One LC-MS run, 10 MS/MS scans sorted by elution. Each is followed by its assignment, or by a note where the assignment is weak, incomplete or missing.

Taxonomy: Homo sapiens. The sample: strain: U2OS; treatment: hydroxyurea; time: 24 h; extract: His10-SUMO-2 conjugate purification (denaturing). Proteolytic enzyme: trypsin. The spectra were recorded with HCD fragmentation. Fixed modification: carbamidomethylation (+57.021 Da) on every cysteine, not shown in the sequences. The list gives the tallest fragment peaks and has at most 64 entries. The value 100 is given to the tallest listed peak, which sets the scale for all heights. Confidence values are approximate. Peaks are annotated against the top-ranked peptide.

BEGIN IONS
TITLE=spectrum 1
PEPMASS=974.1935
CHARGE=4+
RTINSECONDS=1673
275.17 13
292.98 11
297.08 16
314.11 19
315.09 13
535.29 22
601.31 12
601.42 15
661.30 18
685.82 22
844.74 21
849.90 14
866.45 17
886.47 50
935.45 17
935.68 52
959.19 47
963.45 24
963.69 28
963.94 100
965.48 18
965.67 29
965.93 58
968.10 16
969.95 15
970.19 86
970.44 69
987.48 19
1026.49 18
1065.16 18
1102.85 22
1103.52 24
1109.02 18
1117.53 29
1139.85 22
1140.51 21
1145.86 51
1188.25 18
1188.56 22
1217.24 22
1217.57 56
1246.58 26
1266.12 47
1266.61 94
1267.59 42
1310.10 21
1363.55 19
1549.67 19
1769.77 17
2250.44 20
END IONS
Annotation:
275.17 y2
886.47 y7
866.45 y14²⁺
1117.53 y18²⁺
1217.57 y20²⁺
1266.12 y21²⁺
1026.49 y26³⁺
1102.85 y28³⁺
1217.24 y31³⁺
1363.55 b12
1109.02 y18-NH3²⁺
314.11 b3-H2O
315.09 b3-NH3
969.95 p-NH3⁴⁺
1266.61 y21²⁺ M+1
ID: [Carbamyl]-NSSQQDNSSRESPSLEDEETKKEEETPKQEEQK (0.90)
Modifications: carbamylation on the N-terminus; Cleavages seen: 9 of 32; Protein: Remodeling and spacing factor 1 (RSF1, Q96T23); Order not shown by the fragments: N1-S2, S3-Q5, D6-N7, S8-S12, S14-L15, E16-E19, T20-T26, P27-E31, Q32-K33

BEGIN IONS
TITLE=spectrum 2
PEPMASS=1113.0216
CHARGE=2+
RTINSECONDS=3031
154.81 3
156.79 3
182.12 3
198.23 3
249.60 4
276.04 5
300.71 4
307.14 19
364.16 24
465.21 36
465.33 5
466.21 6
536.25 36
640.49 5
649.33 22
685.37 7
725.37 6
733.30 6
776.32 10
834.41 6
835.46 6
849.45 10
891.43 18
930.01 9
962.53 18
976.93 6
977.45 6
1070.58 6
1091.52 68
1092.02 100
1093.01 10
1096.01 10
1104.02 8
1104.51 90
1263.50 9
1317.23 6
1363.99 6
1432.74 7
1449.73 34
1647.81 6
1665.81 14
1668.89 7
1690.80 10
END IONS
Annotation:
307.14 y2
364.16 y3
465.21 y4
536.25 y5
649.33 y6
849.45 y8
962.53 y9
1449.73 y13
725.37 y13²⁺
1665.81 y15
976.93 y18²⁺
1263.50 b11
1647.81 y15-H2O
1104.02 p-H2O²⁺
1104.51 p-NH3²⁺
ID: [Carbamyl]-TKGDDTDTRDDISILATGCK (0.99)
Modifications: carbamylation on the N-terminus; Cleavages seen: 10 of 19; Protein: TP53-binding protein 1 (TP53BP1, Q12888); Order not shown by the fragments: T1-K2, G3-D5, T6-D7, T8-D11, S13-I14, C19-K20

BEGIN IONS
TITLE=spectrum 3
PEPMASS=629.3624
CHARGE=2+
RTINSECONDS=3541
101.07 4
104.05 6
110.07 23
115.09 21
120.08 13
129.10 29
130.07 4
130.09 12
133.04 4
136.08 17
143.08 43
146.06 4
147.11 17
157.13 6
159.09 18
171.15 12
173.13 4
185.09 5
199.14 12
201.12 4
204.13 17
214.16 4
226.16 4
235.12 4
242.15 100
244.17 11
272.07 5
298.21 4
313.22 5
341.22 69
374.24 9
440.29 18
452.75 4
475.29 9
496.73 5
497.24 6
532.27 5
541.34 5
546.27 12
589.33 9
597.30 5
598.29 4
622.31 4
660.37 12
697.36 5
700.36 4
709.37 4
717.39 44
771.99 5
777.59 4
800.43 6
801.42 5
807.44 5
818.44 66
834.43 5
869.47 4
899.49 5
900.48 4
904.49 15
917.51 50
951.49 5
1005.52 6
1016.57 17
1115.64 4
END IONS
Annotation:
147.11 y1
204.13 y2
374.24 y4
475.29 y5
589.33 y6
660.37 y7
717.39 y8
818.44 y9
917.51 y10
1016.57 y11
1115.64 y12
143.08 b1
242.15 b2
341.22 b3
440.29 b4
541.34 b5
129.10 y1-H2O
130.09 y1-NH3
700.36 y8-NH3
800.43 y9-H2O
801.42 y9-NH3
899.49 y10-H2O
900.48 y10-NH3
115.09 a1
214.16 a2
313.22 a3
171.15 int VV-CO
173.13 int VT-CO
199.14 int VV
201.12 int VT
298.21 int VVV
ID: [Carbamyl]-VVVVTGANTGIGK (0.99)
Modifications: carbamylation on the N-terminus; Cleavages seen: 11 of 12; Protein: Retinol dehydrogenase 11 (RDH11, Q8TC12); Order not shown by the fragments: G10-I11

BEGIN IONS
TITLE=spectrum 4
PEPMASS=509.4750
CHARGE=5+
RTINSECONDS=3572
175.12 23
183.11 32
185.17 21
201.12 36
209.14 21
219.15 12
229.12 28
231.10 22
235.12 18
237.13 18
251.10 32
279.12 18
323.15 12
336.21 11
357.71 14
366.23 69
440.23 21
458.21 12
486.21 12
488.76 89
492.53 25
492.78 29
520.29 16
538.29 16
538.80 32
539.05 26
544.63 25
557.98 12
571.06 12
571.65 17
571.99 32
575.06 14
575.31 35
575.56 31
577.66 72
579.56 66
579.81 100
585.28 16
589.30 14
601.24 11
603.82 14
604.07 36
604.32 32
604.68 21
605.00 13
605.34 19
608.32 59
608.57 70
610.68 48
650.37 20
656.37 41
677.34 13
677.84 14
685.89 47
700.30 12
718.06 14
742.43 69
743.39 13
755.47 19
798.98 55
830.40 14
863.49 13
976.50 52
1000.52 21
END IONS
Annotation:
175.12 y1
366.23 y5²⁺
544.63 y14³⁺
577.66 y15³⁺
610.68 y16³⁺
656.37 y17³⁺
718.06 y19³⁺
229.12 b2
357.71 y5-NH3²⁺
538.29 y8-NH3²⁺
201.12 a2
323.15 int GQH
486.21 int YGQH
ID: LDYGQHVVAGTPGRVFDMIRRR (0.90)
Modifications: none; Cleavages seen: 8 of 21; Protein: Eukaryotic initiation factor 4A-III (EIF4A3, P38919); Order not shown by the fragments: L1-D2, G4-Q5, A9-D17, M18-R21

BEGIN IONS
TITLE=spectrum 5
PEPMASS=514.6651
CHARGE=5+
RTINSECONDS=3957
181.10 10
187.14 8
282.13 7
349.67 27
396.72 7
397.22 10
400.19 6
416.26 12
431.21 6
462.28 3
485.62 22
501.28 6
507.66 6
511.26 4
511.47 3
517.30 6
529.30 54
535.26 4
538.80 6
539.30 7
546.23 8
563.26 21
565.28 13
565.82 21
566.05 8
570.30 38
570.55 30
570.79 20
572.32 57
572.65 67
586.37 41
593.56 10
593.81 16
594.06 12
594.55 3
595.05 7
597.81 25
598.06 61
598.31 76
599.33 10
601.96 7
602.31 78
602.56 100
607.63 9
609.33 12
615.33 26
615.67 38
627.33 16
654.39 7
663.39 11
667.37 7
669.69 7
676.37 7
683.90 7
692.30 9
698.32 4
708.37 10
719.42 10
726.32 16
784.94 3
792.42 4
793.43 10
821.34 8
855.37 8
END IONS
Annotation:
416.26 y3
586.37 y5
485.62 y13³⁺
529.30 y14³⁺
572.32 y15³⁺
615.33 y16³⁺
669.69 y17³⁺
563.26 b4
282.13 b4²⁺
726.32 b5
855.37 b6
683.90 y12-NH3²⁺
719.42 y13-NH3²⁺
784.94 y14-NH3²⁺
431.21 b3-NH3
546.23 b4-NH3
535.26 a4
511.26 p-NH3⁵⁺
400.19 int QRD
511.47 p-NH3⁵⁺ M+1
572.65 y15³⁺ M+1
615.67 y16³⁺ M+1
ID: YQRDYEEMASRLGRLDAVLQR (0.90)
Modifications: none; Cleavages seen: 7 of 20; Protein: Protein PML (PML, P29590); Order not shown by the fragments: Y1-D4, A9-D16, A17-V18, L19-R21

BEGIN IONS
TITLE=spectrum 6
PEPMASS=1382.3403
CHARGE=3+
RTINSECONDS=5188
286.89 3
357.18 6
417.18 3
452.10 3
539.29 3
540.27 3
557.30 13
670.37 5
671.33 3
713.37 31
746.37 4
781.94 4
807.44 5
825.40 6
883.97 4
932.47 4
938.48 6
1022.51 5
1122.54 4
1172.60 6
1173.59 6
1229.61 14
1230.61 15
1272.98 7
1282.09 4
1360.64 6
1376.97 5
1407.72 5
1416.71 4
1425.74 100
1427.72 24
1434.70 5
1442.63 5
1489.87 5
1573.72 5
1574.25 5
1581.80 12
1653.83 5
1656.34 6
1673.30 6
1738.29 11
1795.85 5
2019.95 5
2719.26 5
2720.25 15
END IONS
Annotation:
825.40 y7
938.48 y8
1172.60 y10
1229.61 y11
1425.74 y13
713.37 y13²⁺
1581.80 y15
883.97 y17²⁺
1673.30 y30²⁺
557.30 b5
670.37 b6
1282.09 b22²⁺
2719.26 b24
1795.85 b33²⁺
1407.72 y13-H2O
2019.95 y36-H2O²⁺
539.29 b5-H2O
540.27 b5-NH3
357.18 int LNE
1230.61 y11 M+1
2720.25 b24 M+1
ID: SLLNEIESIYDERQEQATEENAGVPVGPHLSLAYEDK as its M+1 isotope (0.35); SLLNEIESIYDERQ[Deamidated]EQATEENAGVPVGPHLSLAYEDK (0.25); SLLNEIESIYDERQEQ[Deamidated]ATEENAGVPVGPHLSLAYEDK (0.25); another sequence or form (0.15)
Protein: Paired amphipathic helix protein Sin3a (SIN3A, Q96ST3)

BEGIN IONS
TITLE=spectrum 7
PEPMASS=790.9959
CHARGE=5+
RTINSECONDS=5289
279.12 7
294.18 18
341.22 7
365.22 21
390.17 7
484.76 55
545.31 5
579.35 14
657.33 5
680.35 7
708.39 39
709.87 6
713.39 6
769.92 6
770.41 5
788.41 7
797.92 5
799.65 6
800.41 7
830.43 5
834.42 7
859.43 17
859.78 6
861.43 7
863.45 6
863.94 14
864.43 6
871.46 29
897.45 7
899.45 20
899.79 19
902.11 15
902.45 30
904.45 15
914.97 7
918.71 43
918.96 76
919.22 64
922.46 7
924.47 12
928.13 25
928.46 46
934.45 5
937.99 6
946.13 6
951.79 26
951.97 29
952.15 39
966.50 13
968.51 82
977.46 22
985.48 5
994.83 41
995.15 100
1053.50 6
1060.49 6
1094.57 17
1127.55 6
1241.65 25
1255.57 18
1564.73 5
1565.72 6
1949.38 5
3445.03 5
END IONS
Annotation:
294.18 y2
365.22 y3
579.35 y5
708.39 y6
871.46 y7
968.51 y8
484.76 y8²⁺
834.42 y20³⁺
279.12 b2
1255.57 b10
1564.73 b13
904.45 b21³⁺
928.13 b22³⁺
994.83 b24³⁺
390.17 int EPY
928.46 b22³⁺ M+1
ID: FMSAYEQRIEPPDRRWQYLLMAAEPYETIAFK as its M+1 isotope (0.90)
Modifications: none; Cleavages seen: 12 of 31; Protein: Splicing factor 3A subunit 2 (SF3A2, Q15428); Order not shown by the fragments: F1-M2, S3-E10, R14-M21, A23-E24, T28-I29, F31-K32

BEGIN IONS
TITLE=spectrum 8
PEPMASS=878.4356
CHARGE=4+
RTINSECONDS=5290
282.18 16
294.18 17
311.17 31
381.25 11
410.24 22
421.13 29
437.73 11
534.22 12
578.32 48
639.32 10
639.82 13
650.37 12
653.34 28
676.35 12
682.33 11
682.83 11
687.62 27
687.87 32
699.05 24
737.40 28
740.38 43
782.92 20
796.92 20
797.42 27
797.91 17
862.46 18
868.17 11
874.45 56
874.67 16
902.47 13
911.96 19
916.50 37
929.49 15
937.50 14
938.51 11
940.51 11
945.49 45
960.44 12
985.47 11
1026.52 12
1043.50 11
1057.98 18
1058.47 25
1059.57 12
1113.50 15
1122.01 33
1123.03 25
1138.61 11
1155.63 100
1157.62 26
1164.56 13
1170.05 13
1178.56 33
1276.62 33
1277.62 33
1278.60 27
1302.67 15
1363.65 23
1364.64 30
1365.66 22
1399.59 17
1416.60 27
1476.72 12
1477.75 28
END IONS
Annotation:
294.18 y2
650.37 y5
737.40 y6
874.45 y7
437.73 y7²⁺
945.49 y8
1155.63 y10
578.32 y10²⁺
862.46 y15²⁺
699.05 y18³⁺
916.50 y24³⁺
421.13 b3
534.22 b4
1416.60 b12
1057.98 b18²⁺
1122.01 b19²⁺
1178.56 b20²⁺
1138.61 y10-NH3
1399.59 b12-NH3
1113.50 b19-NH3²⁺
1170.05 b20-NH3²⁺
282.18 int PLA
653.34 int PGLRND
ID: [Carbamyl]-DDFLDDPGLRNDTRNMPVQLPLAHSGWLFK (0.90)
Modifications: carbamylation on the N-terminus; Cleavages seen: 13 of 29; Protein: DNA-directed RNA polymerase III subunit RPC4 (POLR3D, P05423); Order not shown by the fragments: D1-F3, P7-D12, T13-N15, M16-V18, P21-L22, G26-L28, F29-K30

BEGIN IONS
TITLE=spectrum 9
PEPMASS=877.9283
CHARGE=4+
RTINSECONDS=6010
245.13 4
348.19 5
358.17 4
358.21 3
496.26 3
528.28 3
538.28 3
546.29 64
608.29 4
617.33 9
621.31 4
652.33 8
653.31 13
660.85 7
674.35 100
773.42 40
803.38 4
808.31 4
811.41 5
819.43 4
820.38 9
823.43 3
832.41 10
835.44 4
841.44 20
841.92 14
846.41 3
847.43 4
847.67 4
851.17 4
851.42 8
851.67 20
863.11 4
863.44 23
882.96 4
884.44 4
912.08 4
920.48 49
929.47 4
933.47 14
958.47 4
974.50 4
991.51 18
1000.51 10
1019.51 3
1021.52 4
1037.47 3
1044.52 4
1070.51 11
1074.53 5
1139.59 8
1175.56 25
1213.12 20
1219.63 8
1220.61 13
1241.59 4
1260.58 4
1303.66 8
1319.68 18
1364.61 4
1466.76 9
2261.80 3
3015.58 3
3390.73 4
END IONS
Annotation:
348.19 y4
546.29 y6
617.33 y7
674.35 y8
773.42 y9
920.48 y10
245.13 b2
653.31 b5
863.44 b7
991.51 b8
1220.61 b10
1319.68 b11
1466.76 b12
528.28 y6-H2O
1074.53 b9-H2O
ID: FPFFNPIQTQVFNTVYNSDDNVFVGAPTGSGK as its M+1 isotope (0.80); FPFFNPIQTQVFNTVYNSDDN[Deamidated]VFVGAPTGSGK (0.05); another sequence or form (0.15)
The 1 Da shift has two readings: isotope or deamidation.
Protein: U5 small nuclear ribonucleoprotein 200 kDa helicase (SNRNP200, O75643)

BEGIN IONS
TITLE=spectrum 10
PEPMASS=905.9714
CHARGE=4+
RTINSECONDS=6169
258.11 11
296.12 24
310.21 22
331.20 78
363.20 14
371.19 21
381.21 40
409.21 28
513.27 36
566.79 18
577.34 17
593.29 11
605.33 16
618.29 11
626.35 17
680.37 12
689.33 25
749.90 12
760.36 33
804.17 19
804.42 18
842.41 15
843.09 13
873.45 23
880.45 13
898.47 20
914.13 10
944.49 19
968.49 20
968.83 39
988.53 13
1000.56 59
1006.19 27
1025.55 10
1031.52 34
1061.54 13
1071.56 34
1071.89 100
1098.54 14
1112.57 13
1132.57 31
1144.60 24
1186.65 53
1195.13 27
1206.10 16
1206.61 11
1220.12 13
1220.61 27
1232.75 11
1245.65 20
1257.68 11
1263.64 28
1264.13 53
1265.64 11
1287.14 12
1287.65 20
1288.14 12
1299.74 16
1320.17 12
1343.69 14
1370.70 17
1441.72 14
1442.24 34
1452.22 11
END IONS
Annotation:
331.20 y3
593.29 y5
1112.57 y19²⁺
1220.12 y21²⁺
1263.64 y22²⁺
1320.17 y23²⁺
880.45 y23³⁺
1370.70 y24²⁺
914.13 y24³⁺
1452.22 y25²⁺
968.49 y25³⁺
1006.19 y26³⁺
1071.56 y28³⁺
296.12 b3
409.21 b4
605.33 b6
618.29 y10-NH3²⁺
381.21 a4
577.34 a6
310.21 int LPV
968.83 y25³⁺ M+1
1071.89 y28³⁺ M+1
1220.61 y21²⁺ M+1
ID: [Gln->pyro-Glu]-QPSLPVLYTLSSQATHEAVHLLCRMLVFDPSK (0.90)
Modifications: cyclisation to pyroglutamate on the N-terminus; Cleavages seen: 11 of 31; Protein: Serine/threonine-protein kinase NLK (NLK, Q9UBE8); Order not shown by the fragments: Q1-S3, P5-V6, S12-Q13, A14-V27, F28-D29, P30-K32